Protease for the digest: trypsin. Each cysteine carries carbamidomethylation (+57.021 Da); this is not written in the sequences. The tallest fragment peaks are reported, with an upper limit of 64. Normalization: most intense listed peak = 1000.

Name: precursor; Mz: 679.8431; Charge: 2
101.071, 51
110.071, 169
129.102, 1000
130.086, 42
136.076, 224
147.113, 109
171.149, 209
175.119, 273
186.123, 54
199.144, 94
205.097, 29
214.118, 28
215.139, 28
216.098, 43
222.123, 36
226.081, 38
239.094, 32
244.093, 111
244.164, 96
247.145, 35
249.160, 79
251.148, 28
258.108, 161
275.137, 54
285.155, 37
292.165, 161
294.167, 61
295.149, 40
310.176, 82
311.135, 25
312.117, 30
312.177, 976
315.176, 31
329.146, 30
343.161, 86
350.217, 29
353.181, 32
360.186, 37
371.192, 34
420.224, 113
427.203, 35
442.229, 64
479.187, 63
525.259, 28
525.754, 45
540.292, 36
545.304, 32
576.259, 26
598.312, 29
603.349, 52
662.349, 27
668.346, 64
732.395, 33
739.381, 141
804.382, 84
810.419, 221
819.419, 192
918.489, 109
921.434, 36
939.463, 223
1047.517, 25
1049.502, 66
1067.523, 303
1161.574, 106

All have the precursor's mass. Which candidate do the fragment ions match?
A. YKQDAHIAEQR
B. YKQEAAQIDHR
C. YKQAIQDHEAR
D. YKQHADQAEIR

YKQEAAQIDHR, labeled B. Series b and y, matched ions: 6 for A, 13 for B, 7 for C and 6 for D.

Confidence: 99%
Ions assigned:
101.071: imm Q
110.071: imm H
136.076: imm Y
175.119: y1+
258.108: internal QE
275.137: b2-NH3+
292.165: b2+
294.167: y2-H2O+
295.149: y2-NH3+
311.135: internal QEA-H2O
312.177: y2+
329.146: internal QEA
420.224: b3+
427.203: y3+
525.259: y9-H2O++
525.754: y9-NH3++
540.292: y4+
598.312: y10++
668.346: y5+
739.381: y6+
810.419: y7+
939.463: y8+
1047.517: b9+
1049.502: y9-H2O+
1067.523: y9+
Looks chimeric with: VVNEVSESSGKPK/2 at m/z 680.36, with y1+ 147.113, b2+ 199.144, y2+ 244.164, b4+ 442.229, y6+ 603.349, y8+ 819.419, y9+ 918.489, y11+ 1161.574